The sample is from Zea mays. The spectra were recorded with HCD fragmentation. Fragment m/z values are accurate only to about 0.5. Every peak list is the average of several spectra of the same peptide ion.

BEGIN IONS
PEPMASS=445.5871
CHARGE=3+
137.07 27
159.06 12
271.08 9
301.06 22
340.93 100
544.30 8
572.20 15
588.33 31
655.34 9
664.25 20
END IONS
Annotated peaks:
y3++	159.06
y6	588.33
Top candidate: YGLIYHASLIGK
Estimated confidence: 60%